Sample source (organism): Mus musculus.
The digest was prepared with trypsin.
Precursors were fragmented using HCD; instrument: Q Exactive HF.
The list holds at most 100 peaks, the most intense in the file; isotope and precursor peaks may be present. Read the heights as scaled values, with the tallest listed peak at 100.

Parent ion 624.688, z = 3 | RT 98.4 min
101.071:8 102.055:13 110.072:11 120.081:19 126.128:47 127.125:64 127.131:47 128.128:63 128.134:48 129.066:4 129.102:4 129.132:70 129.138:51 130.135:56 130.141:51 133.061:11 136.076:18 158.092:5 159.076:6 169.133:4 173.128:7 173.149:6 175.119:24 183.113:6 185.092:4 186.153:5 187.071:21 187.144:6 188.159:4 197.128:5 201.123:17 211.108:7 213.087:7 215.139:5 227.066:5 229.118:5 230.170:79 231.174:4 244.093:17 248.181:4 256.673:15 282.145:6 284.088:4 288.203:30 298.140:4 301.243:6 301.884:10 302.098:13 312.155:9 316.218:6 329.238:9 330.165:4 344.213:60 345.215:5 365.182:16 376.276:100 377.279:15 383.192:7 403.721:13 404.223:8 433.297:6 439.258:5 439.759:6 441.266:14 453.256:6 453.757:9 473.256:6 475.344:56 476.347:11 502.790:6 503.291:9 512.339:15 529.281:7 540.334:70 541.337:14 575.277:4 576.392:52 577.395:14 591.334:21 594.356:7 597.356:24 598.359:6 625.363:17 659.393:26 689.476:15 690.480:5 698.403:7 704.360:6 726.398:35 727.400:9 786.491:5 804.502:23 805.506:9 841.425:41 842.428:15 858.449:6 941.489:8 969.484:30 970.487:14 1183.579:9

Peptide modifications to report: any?
Yes. Reportable: a TMT 6/10/11-plex tag on the N-terminus, deamidation on N9 and a TMT 6/10/11-plex tag on K13.

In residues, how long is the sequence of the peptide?
The peptide is 13 residues long.

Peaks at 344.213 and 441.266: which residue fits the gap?
The residue matching the gap of 97.053 is proline (P), residue mass 97.053.

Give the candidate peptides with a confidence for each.
[+229.1629]-NPVGEDQVN[+0.9840]LTVK[+229.1629]
Estimated confidence: near certain

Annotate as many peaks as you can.
376.276 y1; 475.344 y2; 576.392 y3; 689.476 y4; 804.502 y5; 344.213 b1; 441.266 b2; 540.334 b3; 597.356 b4; 726.398 b5; 841.425 b6; 969.484 b7; 1183.579 b9; 786.491 y5-H2O; 316.218 a1; 512.339 a3; 698.403 a5; 941.489 a7; 159.076 GE-CO internal; 169.133 PV-CO internal; 173.128 TV-CO internal; 183.113 TV-H2O internal; 187.071 GE internal; 187.144 LT-CO internal; 197.128 PV internal; 201.123 TV internal; 215.139 LT internal; 229.118 N[+0.9840]L internal; 244.093 DQ internal; 284.088 GED-H2O internal; 302.098 GED internal; 312.155 N[+0.9840]LT-H2O internal; 330.165 N[+0.9840]LT internal; 383.192 PVGE internal; 101.071 imm Q; 102.055 imm E; 230.170 tag ion; 126.128 reporter ion; 127.125 reporter ion; 127.131 reporter ion; 128.128 reporter ion; 128.134 reporter ion; 129.132 reporter ion; 129.138 reporter ion; 130.135 reporter ion; 130.141 reporter ion; 231.174 tag ion iso1; 345.215 b1 iso1; 377.279 y1 iso1; 476.347 y2 iso1; 541.337 b3 iso1; 577.395 y3 iso1; 598.359 b4 iso1; 690.480 y4 iso1; 727.400 b5 iso1; 805.506 y5 iso1; 842.428 b6 iso1; 970.487 b7 iso1

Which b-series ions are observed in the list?
b1, b2, b3, b4, b5, b6, b7 and b9.